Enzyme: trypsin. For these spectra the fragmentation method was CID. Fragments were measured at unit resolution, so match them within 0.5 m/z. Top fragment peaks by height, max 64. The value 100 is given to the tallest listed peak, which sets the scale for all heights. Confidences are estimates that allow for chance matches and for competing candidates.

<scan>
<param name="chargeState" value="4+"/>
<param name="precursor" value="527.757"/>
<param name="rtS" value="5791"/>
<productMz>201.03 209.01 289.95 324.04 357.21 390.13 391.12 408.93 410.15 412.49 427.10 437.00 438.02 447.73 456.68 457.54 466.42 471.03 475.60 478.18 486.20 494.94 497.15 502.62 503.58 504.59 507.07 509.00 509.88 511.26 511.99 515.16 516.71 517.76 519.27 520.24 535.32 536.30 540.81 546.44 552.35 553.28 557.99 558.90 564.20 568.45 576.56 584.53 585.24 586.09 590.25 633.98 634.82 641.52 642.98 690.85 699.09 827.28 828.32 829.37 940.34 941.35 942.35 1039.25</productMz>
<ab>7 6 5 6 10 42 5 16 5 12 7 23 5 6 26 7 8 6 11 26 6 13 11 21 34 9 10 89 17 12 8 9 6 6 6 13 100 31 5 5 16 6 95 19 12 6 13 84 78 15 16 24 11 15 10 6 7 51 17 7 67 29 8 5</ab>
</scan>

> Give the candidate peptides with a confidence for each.
(pyro)-QPDLFKDIVNMLM(ox)HHDR
Reliability: 85%
Also possible: (pyro)-QPDLFKDIVNM(ox)LMHHDR (15%)

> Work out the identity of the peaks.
{"b(2)": 209.01, "y(2)": 289.95, "b(3)": 324.04, "y(9)³⁺": 390.13, "y(3)": 427.10, "b(4)": 437.00, "b(4) M+1": 438.02, "y(11)³⁺": 466.42, "y(7)²⁺": 478.18, "y(12)³⁺": 509.00, "b(9)-H2O²⁺": 511.26, "b(9)²⁺": 520.24, "y(8)²⁺": 535.32, "y(13)³⁺": 557.99, "y(4)": 564.20, "y(9)²⁺": 584.53, "b(11)-H2O²⁺ or y(15)³⁺": 633.98, "y(10)²⁺": 641.52, "b(11)²⁺": 642.98, "b(7)": 827.28, "b(7) M+1": 828.32, "b(8)": 940.34, "b(8) M+1": 941.35, "b(9)": 1039.25}

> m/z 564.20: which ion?
Identity of m/z 564.20: y(4) - the last 4 residues (HHDR), charge 1+.

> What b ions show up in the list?
b2, b3, b4, b7, b8, b9 and b11.

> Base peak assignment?
What appears at m/z 535.32 is y(8)²⁺, namely the last 8 residues (NMLMHHDR), charge 2+.

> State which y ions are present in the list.
y2, y3, y4, y7, y8, y9, y10, y11, y12 and y13.